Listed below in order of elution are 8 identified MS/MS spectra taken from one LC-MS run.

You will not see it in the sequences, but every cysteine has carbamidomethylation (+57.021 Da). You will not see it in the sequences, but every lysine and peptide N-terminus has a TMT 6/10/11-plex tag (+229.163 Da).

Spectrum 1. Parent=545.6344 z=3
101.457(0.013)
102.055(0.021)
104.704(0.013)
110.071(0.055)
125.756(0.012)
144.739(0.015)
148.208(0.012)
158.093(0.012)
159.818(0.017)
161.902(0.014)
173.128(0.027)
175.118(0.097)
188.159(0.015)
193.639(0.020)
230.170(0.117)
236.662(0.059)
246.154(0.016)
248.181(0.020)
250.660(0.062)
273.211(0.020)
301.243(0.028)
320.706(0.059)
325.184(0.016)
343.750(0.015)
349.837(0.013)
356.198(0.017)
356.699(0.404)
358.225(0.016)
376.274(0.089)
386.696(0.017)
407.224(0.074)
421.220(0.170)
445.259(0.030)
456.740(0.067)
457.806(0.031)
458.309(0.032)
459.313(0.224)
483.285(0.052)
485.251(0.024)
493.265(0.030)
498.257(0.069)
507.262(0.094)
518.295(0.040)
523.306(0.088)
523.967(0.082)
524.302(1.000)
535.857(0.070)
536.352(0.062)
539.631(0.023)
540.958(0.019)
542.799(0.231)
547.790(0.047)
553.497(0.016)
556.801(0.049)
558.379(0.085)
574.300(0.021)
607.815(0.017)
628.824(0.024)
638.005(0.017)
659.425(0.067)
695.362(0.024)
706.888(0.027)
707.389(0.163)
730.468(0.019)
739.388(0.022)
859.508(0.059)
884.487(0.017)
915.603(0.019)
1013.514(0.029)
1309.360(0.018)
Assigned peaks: y1+ 376.274, y2+ 523.306, b1++ 193.639, b2++ 250.660, b4++ 356.699, b5++ 421.220, b6++ 456.740, b7+ 1013.514, b7++ 507.262, b8++ 556.801, y2-CH4SO+ 459.313, y3-CH4SO+ 558.379, y4-CH4SO+ 659.425, y5-CH4SO+ 730.468, y6-CH4SO+ 859.508, b2-NH3+ 483.285, b4-NH3+ 695.362, b7-H2O++ 498.257, b8-H2O++ 547.790, precursor-CH4SO+++ 524.302, precursor-H2O+++ 539.631, E immonium 102.055, intact tag 230.170
Leading candidate: RNPDEATVM(ox)K, probability 99%

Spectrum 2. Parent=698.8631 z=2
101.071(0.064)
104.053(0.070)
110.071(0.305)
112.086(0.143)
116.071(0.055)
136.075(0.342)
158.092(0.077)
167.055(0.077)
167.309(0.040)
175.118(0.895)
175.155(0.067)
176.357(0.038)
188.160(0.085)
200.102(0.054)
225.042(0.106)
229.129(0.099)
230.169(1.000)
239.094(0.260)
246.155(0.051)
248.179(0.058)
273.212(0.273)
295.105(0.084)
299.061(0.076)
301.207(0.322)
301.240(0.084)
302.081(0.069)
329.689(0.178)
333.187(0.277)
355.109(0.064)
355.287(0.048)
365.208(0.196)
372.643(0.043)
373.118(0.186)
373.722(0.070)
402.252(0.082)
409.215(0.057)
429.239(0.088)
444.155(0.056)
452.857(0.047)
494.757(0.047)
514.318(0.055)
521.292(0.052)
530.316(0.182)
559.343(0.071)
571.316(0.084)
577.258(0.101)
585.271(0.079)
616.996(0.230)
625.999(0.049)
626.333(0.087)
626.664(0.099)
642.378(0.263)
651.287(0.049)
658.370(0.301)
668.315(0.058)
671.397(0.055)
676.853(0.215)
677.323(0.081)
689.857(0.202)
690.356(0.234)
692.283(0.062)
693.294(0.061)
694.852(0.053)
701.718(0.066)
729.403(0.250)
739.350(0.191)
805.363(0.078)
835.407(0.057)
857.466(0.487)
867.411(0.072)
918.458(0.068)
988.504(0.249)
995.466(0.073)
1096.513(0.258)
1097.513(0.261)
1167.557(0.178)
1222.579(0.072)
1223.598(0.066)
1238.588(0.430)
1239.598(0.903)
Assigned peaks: y1+ 175.118, y2+ 246.155, y3+ 409.215, y5+ 668.315, y6+ 739.350, y7+ 867.411, y8+ 995.466, y9+ 1096.513, b1+ 301.207, b2+ 402.252, b3+ 530.316, b4+ 658.370, b5+ 729.403, b6+ 857.466, b7+ 988.504, y1-NH3+ 158.092, y2-NH3+ 229.129, y5-NH3+ 651.287, a1+ 273.212, precursor-H2O++ 689.857, precursor-NH3++ 690.356, Q immonium 101.071, M immonium 104.053, R-NH3 immonium 112.086, Y immonium 136.075, intact tag 230.169, y9+ iso1 1097.513
Leading candidate: ATQQAQMYAR, probability 99%

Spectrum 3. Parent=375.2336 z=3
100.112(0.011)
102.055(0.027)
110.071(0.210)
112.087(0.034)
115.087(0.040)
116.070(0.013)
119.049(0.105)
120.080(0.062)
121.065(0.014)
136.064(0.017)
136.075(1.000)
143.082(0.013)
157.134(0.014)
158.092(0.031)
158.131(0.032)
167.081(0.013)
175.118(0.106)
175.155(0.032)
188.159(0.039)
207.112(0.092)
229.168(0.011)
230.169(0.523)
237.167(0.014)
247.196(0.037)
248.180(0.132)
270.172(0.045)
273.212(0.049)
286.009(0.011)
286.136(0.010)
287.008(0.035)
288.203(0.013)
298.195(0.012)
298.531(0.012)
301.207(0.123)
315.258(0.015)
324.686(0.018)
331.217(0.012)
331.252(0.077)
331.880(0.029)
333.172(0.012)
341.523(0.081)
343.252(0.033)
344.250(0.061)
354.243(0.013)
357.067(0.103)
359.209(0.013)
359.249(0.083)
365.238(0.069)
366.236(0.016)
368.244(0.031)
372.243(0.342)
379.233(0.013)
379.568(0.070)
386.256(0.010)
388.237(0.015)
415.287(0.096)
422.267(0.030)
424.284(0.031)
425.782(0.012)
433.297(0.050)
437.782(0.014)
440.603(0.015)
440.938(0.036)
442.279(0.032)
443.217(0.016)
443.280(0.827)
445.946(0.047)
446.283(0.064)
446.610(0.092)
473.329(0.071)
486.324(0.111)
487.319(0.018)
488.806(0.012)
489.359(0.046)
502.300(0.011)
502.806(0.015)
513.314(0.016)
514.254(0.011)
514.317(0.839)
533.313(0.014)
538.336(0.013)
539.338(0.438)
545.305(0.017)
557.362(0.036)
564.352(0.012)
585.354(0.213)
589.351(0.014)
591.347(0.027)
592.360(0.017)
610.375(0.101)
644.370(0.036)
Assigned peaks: y2+ 539.338, y2++ 270.172, y3+ 610.375, b1+ 301.207, b2+ 372.243, b3+ 443.280, b4+ 514.317, b5+ 585.354, y1-NH3+ 359.249, y3-H2O+ 592.360, a1+ 273.212, a2+ 344.250, a3+ 415.287, a4+ 486.324, a5+ 557.362, AA-CO internal 115.087, AA internal 143.082, Y immonium 136.075, intact tag 230.169
Leading candidate: AAAAAYK, probability 95%

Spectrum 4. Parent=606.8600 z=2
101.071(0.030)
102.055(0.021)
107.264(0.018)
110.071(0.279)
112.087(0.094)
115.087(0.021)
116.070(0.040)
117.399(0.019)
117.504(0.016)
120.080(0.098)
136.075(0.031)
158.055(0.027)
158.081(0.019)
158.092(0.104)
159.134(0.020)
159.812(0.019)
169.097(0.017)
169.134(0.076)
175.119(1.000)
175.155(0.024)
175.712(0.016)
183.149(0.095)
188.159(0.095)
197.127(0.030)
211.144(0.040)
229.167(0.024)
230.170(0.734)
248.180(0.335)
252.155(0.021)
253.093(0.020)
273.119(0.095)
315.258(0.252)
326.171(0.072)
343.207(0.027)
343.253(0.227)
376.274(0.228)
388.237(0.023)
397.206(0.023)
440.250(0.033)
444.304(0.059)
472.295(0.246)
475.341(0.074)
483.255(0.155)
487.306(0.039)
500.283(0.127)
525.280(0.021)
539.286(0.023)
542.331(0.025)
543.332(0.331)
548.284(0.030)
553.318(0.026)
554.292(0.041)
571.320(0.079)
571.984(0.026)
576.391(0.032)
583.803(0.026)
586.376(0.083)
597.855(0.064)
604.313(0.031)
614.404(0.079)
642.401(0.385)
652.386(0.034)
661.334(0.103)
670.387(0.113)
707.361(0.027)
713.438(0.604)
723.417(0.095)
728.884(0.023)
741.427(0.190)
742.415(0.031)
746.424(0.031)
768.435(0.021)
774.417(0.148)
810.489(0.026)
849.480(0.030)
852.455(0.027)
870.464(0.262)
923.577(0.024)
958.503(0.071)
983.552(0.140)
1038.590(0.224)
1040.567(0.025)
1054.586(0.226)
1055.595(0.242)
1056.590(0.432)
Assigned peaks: y1+ 175.119, y4+ 500.283, y5+ 571.320, y6+ 670.387, y7+ 741.427, y8+ 870.464, b1+ 343.253, b2+ 472.295, b3+ 543.332, b4+ 642.401, b5+ 713.438, b6+ 810.489, b7+ 923.577, b8+ 1038.590, y1-NH3+ 158.092, y2-NH3+ 273.119, y4-NH3+ 483.255, y5-NH3+ 554.292, y7-H2O+ 723.417, y8-H2O+ 852.455, a1+ 315.258, a2+ 444.304, a4+ 614.404, precursor-H2O++ 597.855, AP internal 169.097, PI-CO internal 183.149, PI internal 211.144, PID internal 326.171, APID internal 397.206, E immonium 102.055, R-NH3 immonium 112.087, intact tag 230.170
Leading candidate: IEAVAPIDR, probability 99%

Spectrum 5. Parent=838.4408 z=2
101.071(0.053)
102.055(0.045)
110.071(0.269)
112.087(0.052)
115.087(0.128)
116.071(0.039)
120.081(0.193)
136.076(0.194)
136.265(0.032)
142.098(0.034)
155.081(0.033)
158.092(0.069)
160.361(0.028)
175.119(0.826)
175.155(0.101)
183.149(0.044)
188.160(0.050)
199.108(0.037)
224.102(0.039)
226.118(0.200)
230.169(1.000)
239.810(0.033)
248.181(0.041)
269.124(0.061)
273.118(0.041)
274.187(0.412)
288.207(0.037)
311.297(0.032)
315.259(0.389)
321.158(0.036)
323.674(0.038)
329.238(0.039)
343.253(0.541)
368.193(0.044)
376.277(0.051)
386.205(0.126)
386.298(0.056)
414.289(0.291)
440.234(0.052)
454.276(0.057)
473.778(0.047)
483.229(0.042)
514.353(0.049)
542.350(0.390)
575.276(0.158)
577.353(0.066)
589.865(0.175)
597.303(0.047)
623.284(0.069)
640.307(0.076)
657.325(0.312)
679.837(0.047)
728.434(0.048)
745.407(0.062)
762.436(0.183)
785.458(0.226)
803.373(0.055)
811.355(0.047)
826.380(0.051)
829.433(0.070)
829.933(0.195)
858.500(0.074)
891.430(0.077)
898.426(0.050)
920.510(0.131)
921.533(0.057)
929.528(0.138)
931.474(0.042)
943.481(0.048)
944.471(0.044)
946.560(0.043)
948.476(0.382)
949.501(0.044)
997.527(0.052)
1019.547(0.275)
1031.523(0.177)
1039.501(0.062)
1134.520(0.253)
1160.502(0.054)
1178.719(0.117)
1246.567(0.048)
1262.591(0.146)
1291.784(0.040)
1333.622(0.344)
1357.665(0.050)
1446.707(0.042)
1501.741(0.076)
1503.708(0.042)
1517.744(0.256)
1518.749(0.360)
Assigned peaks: y1+ 175.119, y7+ 657.325, y9+ 891.430, y11+ 1134.520, y12+ 1262.591, y13+ 1333.622, b1+ 343.253, b2+ 414.289, b3+ 542.350, b4+ 728.434, b5+ 785.458, b7+ 1019.547, b13+ 1501.741, y1-NH3+ 158.092, y2-NH3+ 273.118, y7-NH3+ 640.307, y12-NH3++ 623.284, b6-NH3+ 931.474, a1+ 315.259, a2+ 386.298, a3+ 514.353, precursor-H2O++ 829.433, precursor-NH3++ 829.933, PG internal 155.081, APG internal 226.118, PGGG internal 269.124, PGGGV internal 368.193, Q immonium 101.071, R-NH3 immonium 112.087, Y immonium 136.076, intact tag 230.169
Leading candidate: LAQWGYAPGGGVDR, probability 99%

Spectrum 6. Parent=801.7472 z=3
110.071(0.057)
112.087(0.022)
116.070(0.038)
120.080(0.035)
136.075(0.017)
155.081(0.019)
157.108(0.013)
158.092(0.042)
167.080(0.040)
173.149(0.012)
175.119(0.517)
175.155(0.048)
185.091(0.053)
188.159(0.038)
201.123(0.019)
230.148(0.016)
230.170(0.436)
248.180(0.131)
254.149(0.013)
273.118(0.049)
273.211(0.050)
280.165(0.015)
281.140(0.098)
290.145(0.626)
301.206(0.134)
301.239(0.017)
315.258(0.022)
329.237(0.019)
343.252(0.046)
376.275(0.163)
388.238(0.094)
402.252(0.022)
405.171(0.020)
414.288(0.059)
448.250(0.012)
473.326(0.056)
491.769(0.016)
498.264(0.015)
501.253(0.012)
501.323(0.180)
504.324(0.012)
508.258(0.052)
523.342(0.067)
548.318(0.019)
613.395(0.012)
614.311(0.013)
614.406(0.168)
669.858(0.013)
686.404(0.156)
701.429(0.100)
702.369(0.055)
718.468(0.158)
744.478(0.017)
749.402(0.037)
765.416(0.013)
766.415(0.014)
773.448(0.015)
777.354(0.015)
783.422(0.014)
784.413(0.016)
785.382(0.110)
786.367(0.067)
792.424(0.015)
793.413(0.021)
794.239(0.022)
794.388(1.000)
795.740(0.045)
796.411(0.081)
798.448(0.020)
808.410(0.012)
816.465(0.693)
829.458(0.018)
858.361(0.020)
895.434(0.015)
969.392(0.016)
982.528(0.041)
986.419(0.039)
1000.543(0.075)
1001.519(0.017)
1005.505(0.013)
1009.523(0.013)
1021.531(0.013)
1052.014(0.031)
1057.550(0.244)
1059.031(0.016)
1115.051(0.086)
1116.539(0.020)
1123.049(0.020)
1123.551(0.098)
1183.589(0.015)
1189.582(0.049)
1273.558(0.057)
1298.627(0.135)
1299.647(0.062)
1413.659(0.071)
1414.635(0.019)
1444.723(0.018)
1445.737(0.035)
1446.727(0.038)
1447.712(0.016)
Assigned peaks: y1+ 175.119, y2+ 290.145, y3+ 405.171, y4++ 281.140, y9+ 1116.539, y14++ 794.388, y19++ 1052.014, b1+ 301.206, b2+ 388.238, b3+ 501.323, b4+ 614.406, b5+ 701.429, b6+ 816.465, b8+ 1000.543, b18++ 1057.550, b19++ 1115.051, y1-H2O+ 157.108, y1-NH3+ 158.092, y2-NH3+ 273.118, y7-NH3+ 858.361, y8-NH3+ 986.419, y11-NH3+ 1273.558, y14-H2O++ 785.382, b6-H2O+ 798.448, b8-H2O+ 982.528, a1+ 273.211, a3+ 473.326, precursor-H2O+++ 795.740, PS-H2O internal 167.080, PS internal 185.091, SL internal 201.123, R-NH3 immonium 112.087, intact tag 230.170
Leading candidate: ASLLSDPSISSLQNAERDDR, probability 99%

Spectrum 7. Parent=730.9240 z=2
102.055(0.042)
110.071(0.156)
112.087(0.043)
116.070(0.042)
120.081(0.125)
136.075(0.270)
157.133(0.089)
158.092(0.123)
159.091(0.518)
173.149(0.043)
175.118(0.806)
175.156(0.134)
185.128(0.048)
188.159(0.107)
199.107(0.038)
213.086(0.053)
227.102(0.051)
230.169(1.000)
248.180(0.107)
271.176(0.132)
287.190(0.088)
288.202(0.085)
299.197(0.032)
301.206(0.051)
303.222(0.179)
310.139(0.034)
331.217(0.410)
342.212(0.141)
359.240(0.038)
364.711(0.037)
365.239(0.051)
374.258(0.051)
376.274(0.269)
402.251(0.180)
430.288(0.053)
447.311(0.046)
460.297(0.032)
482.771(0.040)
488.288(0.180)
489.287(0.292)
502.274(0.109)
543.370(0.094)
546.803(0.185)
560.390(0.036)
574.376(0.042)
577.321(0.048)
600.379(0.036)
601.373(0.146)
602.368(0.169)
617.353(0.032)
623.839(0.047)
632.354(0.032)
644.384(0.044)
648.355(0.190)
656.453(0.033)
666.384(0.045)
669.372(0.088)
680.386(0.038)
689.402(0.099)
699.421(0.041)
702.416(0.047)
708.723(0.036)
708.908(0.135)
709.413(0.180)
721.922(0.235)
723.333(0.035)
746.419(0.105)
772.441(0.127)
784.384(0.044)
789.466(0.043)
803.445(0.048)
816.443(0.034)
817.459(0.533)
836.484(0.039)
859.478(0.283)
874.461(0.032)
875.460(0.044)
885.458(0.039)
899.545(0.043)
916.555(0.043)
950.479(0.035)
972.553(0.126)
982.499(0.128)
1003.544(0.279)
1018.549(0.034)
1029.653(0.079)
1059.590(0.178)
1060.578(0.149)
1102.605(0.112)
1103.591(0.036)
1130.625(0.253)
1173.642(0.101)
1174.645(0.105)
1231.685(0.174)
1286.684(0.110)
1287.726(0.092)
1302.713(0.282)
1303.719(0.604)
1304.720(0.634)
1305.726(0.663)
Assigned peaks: y1+ 175.118, y2+ 288.202, y3+ 359.240, y5+ 644.384, y7+ 772.441, y8+ 859.478, y9+ 972.553, y10+ 1059.590, y11+ 1130.625, b1+ 331.217, b2+ 402.251, b3+ 489.287, b4+ 602.368, b5+ 689.402, b6+ 746.419, b7+ 817.459, b8+ 1003.544, b9+ 1102.605, b10+ 1173.642, y1-NH3+ 158.092, y2-NH3+ 271.176, y3-NH3+ 342.212, a1+ 303.222, a2+ 374.258, a4+ 574.376, a7+ 789.466, precursor-H2O++ 721.922, R-NH3 immonium 112.087, W immonium 159.091, intact tag 230.169, b10+ iso1 1174.645
Leading candidate: TASISGAWVALR, probability 99%

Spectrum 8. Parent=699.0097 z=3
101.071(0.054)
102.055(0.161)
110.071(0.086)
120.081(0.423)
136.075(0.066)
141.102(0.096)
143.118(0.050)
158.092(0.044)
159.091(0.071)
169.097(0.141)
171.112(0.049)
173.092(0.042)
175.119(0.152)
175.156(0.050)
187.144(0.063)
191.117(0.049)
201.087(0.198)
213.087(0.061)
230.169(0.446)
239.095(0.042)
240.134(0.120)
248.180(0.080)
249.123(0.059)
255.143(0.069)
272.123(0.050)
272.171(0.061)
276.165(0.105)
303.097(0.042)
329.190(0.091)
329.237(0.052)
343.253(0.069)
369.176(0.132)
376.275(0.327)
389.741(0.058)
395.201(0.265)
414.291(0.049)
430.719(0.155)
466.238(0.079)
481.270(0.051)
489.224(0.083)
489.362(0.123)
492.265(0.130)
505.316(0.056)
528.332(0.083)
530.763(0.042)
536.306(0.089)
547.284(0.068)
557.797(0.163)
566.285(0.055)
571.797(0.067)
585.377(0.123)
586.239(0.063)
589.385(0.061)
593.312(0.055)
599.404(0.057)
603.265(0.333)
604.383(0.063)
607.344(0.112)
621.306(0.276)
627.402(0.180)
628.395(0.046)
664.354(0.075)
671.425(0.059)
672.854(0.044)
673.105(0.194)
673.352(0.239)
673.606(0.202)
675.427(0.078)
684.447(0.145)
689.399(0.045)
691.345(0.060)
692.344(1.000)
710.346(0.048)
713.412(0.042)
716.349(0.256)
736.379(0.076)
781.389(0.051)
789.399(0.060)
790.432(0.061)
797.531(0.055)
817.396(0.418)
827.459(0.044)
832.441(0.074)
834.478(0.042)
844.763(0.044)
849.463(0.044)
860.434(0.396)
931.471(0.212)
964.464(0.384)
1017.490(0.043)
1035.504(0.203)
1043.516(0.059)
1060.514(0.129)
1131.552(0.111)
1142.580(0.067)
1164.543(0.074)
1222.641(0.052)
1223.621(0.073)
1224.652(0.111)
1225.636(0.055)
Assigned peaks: y1+ 175.119, y2+ 272.171, y3+ 329.190, y4+ 489.224, y5+ 603.265, y6+ 716.349, y7+ 817.396, y8+ 964.464, y9+ 1035.504, y10+ 1164.543, b2+ 492.265, b3+ 621.306, b4+ 692.344, b5+ 789.399, b6+ 860.434, b7+ 931.471, b8+ 1060.514, b9+ 1131.552, y1-NH3+ 158.092, y2-NH3+ 255.143, y5-NH3+ 586.239, y9-H2O+ 1017.490, a3+ 593.312, a6+ 832.441, AP-CO internal 141.102, AP internal 169.097, EA-CO internal 173.092, EA internal 201.087, APA internal 240.134, FT internal 249.123, AAE internal 272.123, EAPA internal 369.176, E immonium 102.055, F immonium 120.081, intact tag 230.169
Leading candidate: FDEAPAAEAFTLNCGPR, probability 99%
Likely interfering peptide: ELLVISQDTSAYGVDTR, charge 3, m/z 699.37; its peaks: y2+ 276.165, y5+ 547.284, b3+ 585.377, b4+ 684.447, y6+ 710.346, b5+ 797.531

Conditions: organism=Qipengyuania flava. The study asks how the cold-seep bacterium Erythrobacter flavus 21-3, which lacks the Sox complex, oxidises thiosulfate and makes zero-valent sulfur. TMT proteomics compared cells grown in 2216E medium with or without 40 mM thiosulfate, harvested at 18 h and 36 h, in three biological replicates. Candidate genes were then tested with knockout mutants. Conditions of this sample: strain: 21-3; genome: CP032228; material: cells; genotype: wild type; medium: 2216E marine broth in artificial seawater. Proteins were proteolysed with trypsin. The mass spectrometer used was Q Exactive Plus, with HCD as the fragmentation method.